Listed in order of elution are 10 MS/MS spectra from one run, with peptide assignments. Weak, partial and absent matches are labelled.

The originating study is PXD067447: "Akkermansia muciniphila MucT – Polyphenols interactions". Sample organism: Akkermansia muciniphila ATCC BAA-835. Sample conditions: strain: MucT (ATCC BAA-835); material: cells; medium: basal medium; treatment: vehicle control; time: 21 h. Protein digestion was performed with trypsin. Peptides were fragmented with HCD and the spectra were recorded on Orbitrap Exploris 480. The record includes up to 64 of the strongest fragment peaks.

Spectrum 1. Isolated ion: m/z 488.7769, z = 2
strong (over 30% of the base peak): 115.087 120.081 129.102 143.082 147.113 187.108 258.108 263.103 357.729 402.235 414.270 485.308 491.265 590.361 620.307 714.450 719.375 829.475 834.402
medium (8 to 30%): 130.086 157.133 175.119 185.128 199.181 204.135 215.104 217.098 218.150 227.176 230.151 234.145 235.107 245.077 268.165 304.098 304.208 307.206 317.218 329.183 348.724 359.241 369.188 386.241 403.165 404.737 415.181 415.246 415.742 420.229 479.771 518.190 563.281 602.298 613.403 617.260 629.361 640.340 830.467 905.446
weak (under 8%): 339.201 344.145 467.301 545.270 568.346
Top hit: FDTKAPGLK
How sure: secure, 99%
Peak identities:
m/z 120.081: immonium F
m/z 129.102: y1-H2O
m/z 130.086: y1-NH3
m/z 147.113: y1
m/z 235.107: a2
m/z 263.103: b2
m/z 268.165: PGL internal
m/z 307.206: y6 2+
m/z 317.218: y3
m/z 339.201: APGL internal
m/z 348.724: y7-H2O 2+
m/z 357.729: y7 2+
m/z 414.270: y4
m/z 415.246: y8 2+
m/z 479.771: precursor-H2O 2+
m/z 485.308: y5
m/z 545.270: b5-H2O
m/z 563.281: b5
m/z 613.403: y6
m/z 714.450: y7
m/z 829.475: y8
Probably mixed in: AADVEACVAK/2 at m/z 488.74, with b2 143.082, y2 218.150, b3 258.108, y4 420.229, y5 491.265, y6 620.307, y7 719.375, y8 834.402

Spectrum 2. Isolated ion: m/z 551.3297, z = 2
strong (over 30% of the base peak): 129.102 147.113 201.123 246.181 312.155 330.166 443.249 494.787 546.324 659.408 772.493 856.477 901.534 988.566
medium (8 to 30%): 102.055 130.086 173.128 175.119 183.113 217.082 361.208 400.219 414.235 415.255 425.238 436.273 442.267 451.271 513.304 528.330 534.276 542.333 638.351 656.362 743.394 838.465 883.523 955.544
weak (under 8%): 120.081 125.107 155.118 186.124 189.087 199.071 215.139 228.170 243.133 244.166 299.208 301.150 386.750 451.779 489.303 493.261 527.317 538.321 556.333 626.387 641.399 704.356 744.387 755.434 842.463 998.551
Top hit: LSELLGKDVK
How sure: secure, 99%
Peak identities:
m/z 102.055: immonium E
m/z 129.102: y1-H2O
m/z 130.086: y1-NH3
m/z 147.113: y1
m/z 173.128: a2
m/z 183.113: b2-H2O
m/z 186.124: GK internal
m/z 189.087: SE-CO internal
m/z 199.071: SE-H2O internal
m/z 201.123: b2
m/z 215.139: EL-CO internal
m/z 217.082: SE internal
m/z 228.170: y2-H2O
m/z 243.133: EL internal
m/z 246.181: y2
m/z 299.208: LGK internal
m/z 301.150: GKD internal
m/z 312.155: b3-H2O
m/z 330.166: b3
m/z 361.208: y3
m/z 386.750: y7 2+
m/z 400.219: GKDV internal
m/z 414.235: LGKD internal
m/z 415.255: a4
m/z 425.238: b4-H2O
m/z 442.267: y8-H2O 2+
m/z 443.249: b4
m/z 451.271: y8 2+
m/z 489.303: y4
m/z 494.787: y9 2+
m/z 538.321: b5-H2O
m/z 546.324: y5
m/z 556.333: b5
m/z 641.399: y6-H2O
m/z 659.408: y6
m/z 772.493: y7
m/z 838.465: b8-H2O
m/z 856.477: b8
m/z 883.523: y8-H2O
m/z 901.534: y8
m/z 955.544: b9
m/z 988.566: y9

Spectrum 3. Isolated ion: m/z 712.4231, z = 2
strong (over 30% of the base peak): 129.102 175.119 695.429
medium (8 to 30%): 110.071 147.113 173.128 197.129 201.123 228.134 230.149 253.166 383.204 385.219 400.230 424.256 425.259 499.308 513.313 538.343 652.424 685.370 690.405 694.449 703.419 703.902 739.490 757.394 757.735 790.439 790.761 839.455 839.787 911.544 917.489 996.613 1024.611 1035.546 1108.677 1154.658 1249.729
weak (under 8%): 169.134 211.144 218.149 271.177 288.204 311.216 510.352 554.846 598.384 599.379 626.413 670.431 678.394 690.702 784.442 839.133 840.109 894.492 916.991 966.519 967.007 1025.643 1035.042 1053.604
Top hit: LRTGQEIILPQR
How sure: secure, 99%
Peak identities:
m/z 175.119: y1
m/z 253.166: b2-NH3
m/z 383.204: y3-NH3
m/z 400.230: y3
m/z 513.313: y4
m/z 685.370: b6
m/z 703.419: precursor-H2O 2+
m/z 703.902: precursor-NH3 2+
m/z 739.490: y6
m/z 894.492: b8-NH3
m/z 911.544: b8
m/z 1024.611: b9
m/z 1053.604: y9
m/z 1154.658: y10
m/z 1249.729: b11

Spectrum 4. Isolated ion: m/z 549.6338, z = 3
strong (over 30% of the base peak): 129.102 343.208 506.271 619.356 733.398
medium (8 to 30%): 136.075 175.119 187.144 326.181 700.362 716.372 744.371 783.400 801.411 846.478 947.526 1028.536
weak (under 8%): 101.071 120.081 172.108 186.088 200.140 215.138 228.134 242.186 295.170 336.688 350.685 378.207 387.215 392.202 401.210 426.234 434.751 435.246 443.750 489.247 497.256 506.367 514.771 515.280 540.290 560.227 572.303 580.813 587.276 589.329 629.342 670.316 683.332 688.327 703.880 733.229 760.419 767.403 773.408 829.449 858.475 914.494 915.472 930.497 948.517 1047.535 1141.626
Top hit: LKDSAGQTLNLYPAR
How sure: secure, 99%
Peak identities:
m/z 101.071: immonium Q
m/z 136.075: immonium Y
m/z 172.108: y3 2+
m/z 175.119: y1
m/z 186.088: GQ internal
m/z 187.144: TL-CO internal
m/z 200.140: LN-CO internal
m/z 215.138: TL internal
m/z 228.134: LN internal
m/z 242.186: b2
m/z 326.181: y3-NH3
m/z 343.208: y3
m/z 350.685: b7 2+
m/z 392.202: b8-H2O 2+
m/z 401.210: b8 2+
m/z 426.234: b4-H2O
m/z 489.247: y4-NH3
m/z 506.271: y4
m/z 514.771: b10 2+
m/z 515.280: b5
m/z 572.303: b6
m/z 619.356: y5
m/z 683.332: b7-NH3
m/z 700.362: b7
m/z 716.372: y6-NH3
m/z 733.398: y6
m/z 767.403: y14 2+
m/z 783.400: b8-H2O
m/z 801.411: b8
m/z 829.449: y7-NH3
m/z 846.478: y7
m/z 914.494: b9
m/z 930.497: y8-NH3
m/z 947.526: y8
m/z 1028.536: b10
m/z 1141.626: b11

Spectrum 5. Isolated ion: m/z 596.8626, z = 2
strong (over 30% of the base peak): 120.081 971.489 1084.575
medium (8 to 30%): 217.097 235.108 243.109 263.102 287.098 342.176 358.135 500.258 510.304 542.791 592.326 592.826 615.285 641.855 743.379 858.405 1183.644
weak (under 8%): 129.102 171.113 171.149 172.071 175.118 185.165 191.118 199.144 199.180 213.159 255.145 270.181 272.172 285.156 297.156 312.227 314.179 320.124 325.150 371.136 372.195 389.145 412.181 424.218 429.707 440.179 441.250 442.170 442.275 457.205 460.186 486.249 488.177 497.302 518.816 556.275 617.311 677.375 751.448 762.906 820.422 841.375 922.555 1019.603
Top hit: GVPVRLEIGPR
How sure: probable, 90%
Peak identities:
m/z 129.102: a2
m/z 175.118: y1
m/z 255.145: y2-NH3
m/z 272.172: y2
m/z 442.275: y4
m/z 510.304: y9-NH3 2+
m/z 518.816: y9 2+
m/z 751.448: b7
m/z 1019.603: y9-NH3
Probably mixed in: FDGNAVVIIDKDNNPR/3 at m/z 596.31, with b2 263.102, b3 320.124, y4 500.258, y5 615.285, y6 743.379, y7 858.405, y8 971.489, y9 1084.575, y10 1183.644

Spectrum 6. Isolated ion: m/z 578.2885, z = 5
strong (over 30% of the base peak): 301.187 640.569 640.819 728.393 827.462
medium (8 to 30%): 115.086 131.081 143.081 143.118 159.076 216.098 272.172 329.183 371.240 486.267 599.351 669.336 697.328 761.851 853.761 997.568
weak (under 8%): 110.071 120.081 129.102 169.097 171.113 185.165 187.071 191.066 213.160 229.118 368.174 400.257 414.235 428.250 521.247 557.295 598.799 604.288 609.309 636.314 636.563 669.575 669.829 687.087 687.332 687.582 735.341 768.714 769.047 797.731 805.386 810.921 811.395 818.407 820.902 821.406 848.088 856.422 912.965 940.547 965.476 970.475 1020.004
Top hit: AAADPASHQVDIALTRNDGTCFRWSGK
How sure: probable, 90%
Peak identities:
m/z 110.071: immonium H
m/z 115.086: a2
m/z 120.081: immonium F
m/z 129.102: y1-H2O
m/z 143.081: b2
m/z 521.247: y9 2+
m/z 768.714: y20 3+
m/z 769.047: y20 3+ isotope
m/z 797.731: y21 3+
m/z 820.902: y14 2+
m/z 821.406: y22 3+
m/z 853.761: y23 3+
m/z 856.422: y15 2+
m/z 912.965: y16 2+
m/z 970.475: y17 2+
m/z 1020.004: y18 2+
Probably mixed in: SAGIVELDVPR/2 at m/z 578.32, with b2 159.076, b3 216.098, y2 272.172, b4 329.183, y3 371.240, b5 428.250, y4 486.267, b6 557.295, y5 599.351, y6 728.393, y7 827.462, y8 940.547, y9 997.568

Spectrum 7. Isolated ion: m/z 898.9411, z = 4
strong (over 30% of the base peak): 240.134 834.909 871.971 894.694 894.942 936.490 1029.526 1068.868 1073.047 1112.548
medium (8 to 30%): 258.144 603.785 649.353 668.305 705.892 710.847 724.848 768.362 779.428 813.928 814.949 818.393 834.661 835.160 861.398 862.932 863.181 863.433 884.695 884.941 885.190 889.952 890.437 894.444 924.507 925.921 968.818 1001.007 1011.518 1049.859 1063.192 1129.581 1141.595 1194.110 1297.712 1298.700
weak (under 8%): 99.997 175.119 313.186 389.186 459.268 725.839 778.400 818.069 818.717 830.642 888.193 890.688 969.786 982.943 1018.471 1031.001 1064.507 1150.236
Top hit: GSIMGDKTRMEELSGEENAFIRPSPSGGSLGGVAR
How sure: secure, 99%
Peak identities:
m/z 175.119: y1
m/z 240.134: b3-H2O
m/z 258.144: b3
m/z 389.186: b4
m/z 459.268: y5
m/z 603.785: b11 2+
m/z 649.353: y14 2+
m/z 668.305: b12 2+
m/z 705.892: y15 2+
m/z 724.848: b13 2+
m/z 768.362: b14 2+
m/z 779.428: y16 2+
m/z 814.949: y17 2+
m/z 818.069: b22 3+
m/z 834.661: y32 4+
m/z 834.909: y32 4+ isotope
m/z 835.160: y32 4+ 2nd isotope
m/z 861.398: b16 2+
m/z 862.932: y33 4+
m/z 863.181: y33 4+ isotope
m/z 863.433: y33 4+ 2nd isotope
m/z 871.971: y18 2+
m/z 884.695: y34 4+
m/z 884.941: y34 4+ isotope
m/z 885.190: y34 4+ 2nd isotope
m/z 894.444: precursor-H2O 4+
m/z 894.694: precursor-NH3 4+
m/z 894.942: precursor-NH3 4+ isotope
m/z 925.921: b17 2+
m/z 936.490: y19 2+
m/z 968.818: y28 3+
m/z 982.943: b18 2+
m/z 1001.007: y20 2+
m/z 1011.518: y29 3+
m/z 1018.471: b19 2+
m/z 1029.526: y21 2+
m/z 1049.859: y30 3+
m/z 1064.507: b31 3+
m/z 1068.868: y31 3+
m/z 1073.047: y22 2+
m/z 1112.548: y32 3+
m/z 1129.581: y23 2+
m/z 1141.595: y13
m/z 1150.236: y33 3+
m/z 1194.110: y24 2+
m/z 1297.712: y14

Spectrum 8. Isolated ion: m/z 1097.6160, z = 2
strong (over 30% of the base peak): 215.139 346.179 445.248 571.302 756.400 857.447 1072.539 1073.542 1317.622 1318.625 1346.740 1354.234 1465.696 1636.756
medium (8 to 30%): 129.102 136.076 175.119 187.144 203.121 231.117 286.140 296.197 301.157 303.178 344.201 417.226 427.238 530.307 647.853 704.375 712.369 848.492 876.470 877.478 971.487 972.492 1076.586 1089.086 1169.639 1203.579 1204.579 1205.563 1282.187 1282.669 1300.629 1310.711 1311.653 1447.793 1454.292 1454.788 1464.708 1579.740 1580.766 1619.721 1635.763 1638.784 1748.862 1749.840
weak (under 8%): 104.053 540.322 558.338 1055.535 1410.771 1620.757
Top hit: LTVFASKTPVTAASFLNLASR
How sure: uncertain, 60%
Runners-up: none of these [uncertain, 40%]
Peak identities:
m/z 175.119: y1
m/z 187.144: a2
m/z 215.139: b2
m/z 296.197: b3-H2O
m/z 848.492: b8
m/z 1346.740: y13
m/z 1447.793: y14
Probably mixed in: TLMVLGNFNMTNTPELNQR/2 at m/z 1097.04, with y2 303.178, b3 346.179, b4 445.248, y4 530.307, y6 756.400, y7 857.447, b8 876.470, y8 971.487, y9 1072.539, y10 1203.579, y11 1317.622, y14 1635.763

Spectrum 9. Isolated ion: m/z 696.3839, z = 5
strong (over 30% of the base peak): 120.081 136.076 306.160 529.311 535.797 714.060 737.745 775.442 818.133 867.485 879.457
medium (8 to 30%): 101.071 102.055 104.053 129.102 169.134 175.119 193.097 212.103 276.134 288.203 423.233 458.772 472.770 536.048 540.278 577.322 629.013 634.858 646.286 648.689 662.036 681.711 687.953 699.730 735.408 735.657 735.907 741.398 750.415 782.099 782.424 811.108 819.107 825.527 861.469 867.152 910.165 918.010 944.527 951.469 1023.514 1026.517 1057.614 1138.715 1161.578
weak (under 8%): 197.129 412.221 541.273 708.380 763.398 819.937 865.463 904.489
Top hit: SPVQGAPLEFQLNLVPVRDALKSAAESSRELR
How sure: probable, 90%
Peak identities:
m/z 101.071: immonium Q
m/z 102.055: immonium E
m/z 120.081: immonium F
m/z 175.119: y1
m/z 288.203: y2
m/z 412.221: b4
m/z 540.278: b6
m/z 629.013: y17 3+
m/z 662.036: y18 3+
m/z 699.730: y19 3+
m/z 737.745: y20 3+
m/z 750.415: b8
m/z 775.442: y21 3+
m/z 818.133: y22 3+
m/z 867.152: y23 3+
m/z 867.485: y23 3+ isotope
m/z 879.457: b9
m/z 910.165: y24 3+
m/z 1026.517: b10

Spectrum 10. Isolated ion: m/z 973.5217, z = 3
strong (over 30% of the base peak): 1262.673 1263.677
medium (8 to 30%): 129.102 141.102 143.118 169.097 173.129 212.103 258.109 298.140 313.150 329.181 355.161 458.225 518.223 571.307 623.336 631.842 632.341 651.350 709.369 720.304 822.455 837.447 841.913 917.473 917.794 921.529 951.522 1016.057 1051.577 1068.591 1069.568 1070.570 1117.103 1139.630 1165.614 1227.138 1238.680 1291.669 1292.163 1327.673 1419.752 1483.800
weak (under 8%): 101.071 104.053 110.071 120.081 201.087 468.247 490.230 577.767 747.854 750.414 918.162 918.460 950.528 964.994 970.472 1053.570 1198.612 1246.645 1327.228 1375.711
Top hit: SLQEILDTLGMVAEGVPNTLSVYEIAR
How sure: probable, 90%
Peak identities:
m/z 101.071: immonium Q
m/z 104.053: immonium M
m/z 173.129: a2
m/z 258.109: AEG internal
m/z 313.150: PNT internal
m/z 329.181: b3
m/z 458.225: b4
m/z 571.307: b5
m/z 631.842: y11 2+
m/z 632.341: y11 2+ isotope
m/z 651.350: y5
m/z 750.414: y6
m/z 837.447: y7
m/z 950.528: y8
m/z 1051.577: y9
m/z 1070.570: b10
m/z 1165.614: y10
m/z 1262.673: y11
m/z 1263.677: y11 isotope